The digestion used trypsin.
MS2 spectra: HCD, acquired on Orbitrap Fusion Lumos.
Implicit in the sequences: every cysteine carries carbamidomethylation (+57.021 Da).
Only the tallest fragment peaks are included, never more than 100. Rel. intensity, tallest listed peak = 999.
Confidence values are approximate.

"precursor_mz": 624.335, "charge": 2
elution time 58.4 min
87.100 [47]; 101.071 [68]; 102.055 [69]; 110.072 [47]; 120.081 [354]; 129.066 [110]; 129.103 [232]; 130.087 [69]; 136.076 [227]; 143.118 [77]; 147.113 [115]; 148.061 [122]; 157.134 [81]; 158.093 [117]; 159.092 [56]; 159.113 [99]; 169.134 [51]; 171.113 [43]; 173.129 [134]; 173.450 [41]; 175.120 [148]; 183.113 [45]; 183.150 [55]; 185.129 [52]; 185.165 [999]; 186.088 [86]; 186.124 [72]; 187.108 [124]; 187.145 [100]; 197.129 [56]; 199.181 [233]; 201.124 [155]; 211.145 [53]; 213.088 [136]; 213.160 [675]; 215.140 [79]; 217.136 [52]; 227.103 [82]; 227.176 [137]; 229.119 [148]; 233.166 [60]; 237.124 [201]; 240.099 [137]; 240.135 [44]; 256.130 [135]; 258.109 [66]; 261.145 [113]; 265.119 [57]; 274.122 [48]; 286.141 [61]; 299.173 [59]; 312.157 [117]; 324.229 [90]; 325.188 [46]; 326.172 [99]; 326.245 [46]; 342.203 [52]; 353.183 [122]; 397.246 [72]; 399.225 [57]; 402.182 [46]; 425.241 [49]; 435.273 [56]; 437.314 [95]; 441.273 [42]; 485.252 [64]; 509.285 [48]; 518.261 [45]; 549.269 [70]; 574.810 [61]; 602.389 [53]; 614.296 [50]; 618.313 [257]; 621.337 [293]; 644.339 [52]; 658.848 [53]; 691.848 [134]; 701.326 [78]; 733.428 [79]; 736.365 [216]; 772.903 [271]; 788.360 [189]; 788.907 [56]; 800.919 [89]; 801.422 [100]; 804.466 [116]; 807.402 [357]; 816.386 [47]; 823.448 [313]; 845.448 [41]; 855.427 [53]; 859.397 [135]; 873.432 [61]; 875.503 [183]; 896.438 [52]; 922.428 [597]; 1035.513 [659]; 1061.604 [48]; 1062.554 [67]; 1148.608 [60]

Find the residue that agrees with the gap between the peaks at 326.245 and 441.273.
A residue mass of 115.027, that of aspartate (D), matches the observed gap of 115.028.

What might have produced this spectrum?
VLLDADGELFR (near certain, 99%)

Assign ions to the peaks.
m/z 102.055: imm(E)
m/z 120.081: imm(F)
m/z 158.093: y1-NH3+
m/z 175.120: y1+
m/z 185.165: a2+
m/z 213.160: b2+
m/z 326.245: b3+
m/z 342.203: int LLD
m/z 435.273: y3+
m/z 441.273: b4+
m/z 518.261: y9++
m/z 621.337: y5+
m/z 736.365: y6+
m/z 807.402: y7+
m/z 922.428: y8+
m/z 1035.513: y9+
m/z 1148.608: y10+

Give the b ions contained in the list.
b2, b3 and b4.

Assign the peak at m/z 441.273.
The ion observed at m/z 441.273 is b4+. It represents the first 4 residues (VLLD), charge 1+.

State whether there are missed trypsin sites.
No, none.

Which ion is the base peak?
m/z 185.165, ion a2+, the first 2 residues (VL), charge 1+, minus CO.